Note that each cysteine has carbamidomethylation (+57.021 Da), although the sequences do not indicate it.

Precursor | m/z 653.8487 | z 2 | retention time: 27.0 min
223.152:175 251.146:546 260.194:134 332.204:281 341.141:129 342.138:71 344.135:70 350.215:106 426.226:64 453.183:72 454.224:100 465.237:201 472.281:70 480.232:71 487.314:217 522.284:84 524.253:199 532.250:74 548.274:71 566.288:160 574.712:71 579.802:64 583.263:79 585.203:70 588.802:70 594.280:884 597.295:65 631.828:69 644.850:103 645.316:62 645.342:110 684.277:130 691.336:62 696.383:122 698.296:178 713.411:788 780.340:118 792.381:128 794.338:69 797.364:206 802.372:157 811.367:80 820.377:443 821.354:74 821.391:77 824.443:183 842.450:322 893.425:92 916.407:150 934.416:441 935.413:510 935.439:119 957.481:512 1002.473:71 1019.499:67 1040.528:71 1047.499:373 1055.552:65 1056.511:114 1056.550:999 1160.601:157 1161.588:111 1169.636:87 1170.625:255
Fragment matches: {"260.194": "y(2) +IK", "487.314": "y(4) +NL", "713.411": "y(6) +PQ(deam)", "842.450": "y(7) +E", "957.481": "y(8) +D", "1056.550": "y(9) +V", "1169.636": "y(10) +L", "251.146": "b(2) +HL", "350.215": "b(3) +V", "465.237": "b(4) +D", "594.280": "b(5) +E", "691.336": "b(6) +P", "820.377": "b(7) +Q(deam)", "934.416": "b(8) +N", "1047.499": "b(9) +L", "524.253": "b(9)++", "1160.601": "b(10) +I", "696.383": "y(6)-NH3", "824.443": "y(7)-H2O", "332.204": "b(3)-H2O", "802.372": "b(7)-H2O", "916.407": "b(8)-H2O", "223.152": "a(2)", "566.288": "a(5)", "792.381": "a(7)", "1019.499": "a(9)", "644.850": "p-H2O++", "645.342": "p-NH3++", "341.141": "internal-PQ(deam)N", "454.224": "internal-PQ(deam)NL", "935.413": "b(8) iso1"}
First choice: HLVDEPQ(deam)NLIK
Chance of being right: 75%
Not ruled out: HLVDEPQN(deam)LIK - 25%
Localization is not certain.
Precursor neutral mass: 1305.683 Da

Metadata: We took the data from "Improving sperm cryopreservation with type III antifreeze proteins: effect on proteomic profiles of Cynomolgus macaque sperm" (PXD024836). Sample details: organism: Macaca fascicularis; material: sperm. Cleaved with trypsin. Data acquired on timsTOF Pro.